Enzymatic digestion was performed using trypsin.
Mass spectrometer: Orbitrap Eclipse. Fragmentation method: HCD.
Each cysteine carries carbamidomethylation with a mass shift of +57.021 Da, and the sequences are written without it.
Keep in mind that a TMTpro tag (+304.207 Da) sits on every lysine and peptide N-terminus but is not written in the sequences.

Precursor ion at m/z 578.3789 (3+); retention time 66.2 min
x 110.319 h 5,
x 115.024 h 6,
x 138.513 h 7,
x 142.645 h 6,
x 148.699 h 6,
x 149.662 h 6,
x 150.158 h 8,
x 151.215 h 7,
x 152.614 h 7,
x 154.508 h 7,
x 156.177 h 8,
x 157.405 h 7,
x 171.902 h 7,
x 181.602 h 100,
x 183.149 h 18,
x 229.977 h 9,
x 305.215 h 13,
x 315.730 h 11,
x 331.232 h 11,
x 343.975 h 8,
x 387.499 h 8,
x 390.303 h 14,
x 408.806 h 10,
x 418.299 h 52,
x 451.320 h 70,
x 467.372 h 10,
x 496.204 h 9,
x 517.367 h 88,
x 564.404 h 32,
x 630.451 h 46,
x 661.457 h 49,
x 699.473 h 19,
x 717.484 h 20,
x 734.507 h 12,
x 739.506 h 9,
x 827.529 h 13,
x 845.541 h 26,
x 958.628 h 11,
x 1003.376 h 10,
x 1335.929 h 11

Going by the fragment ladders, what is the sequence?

Precursor (3+) at m/z 578.3789: neutral mass 1732.115 Da.

We read the y series from the C-terminus, starting from water plus a proton (19.018):
y1 451.320: +432.302 = K(+304.21)
y2 564.404: +113.084 = L/I
y3 661.457: +97.053 = P
How far from the last y ion to MH+? 1071.67 = residues not identified by this step

b ladder (N-terminus first), start = proton (1.007):
b1 418.299: +417.292 = L/I with the terminal +304.21
b2 517.367: +99.068 = V
b3 630.451: +113.084 = L/I
b4 717.484: +87.033 = S
b5 845.541: +128.057 = Q
b6 958.628: +113.087 = L/I

From b 958.628, y 661.457 and the neutral mass: 114.04 = N

The sequence assigned to this spectrum is IVLSQLNPLK, and its computed mass is 1732.111 Da. The ladders do not distinguish L from I.

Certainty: near certain, 99%
Assignments:
451.32	y1
564.40	y2
661.46	y3
331.23	y3^2+
418.30	b1
517.37	b2
630.45	b3
717.48	b4
845.54	b5
958.63	b6
699.47	b4-H2O
827.53	b5-H2O
390.30	a1
305.22	cleaved tag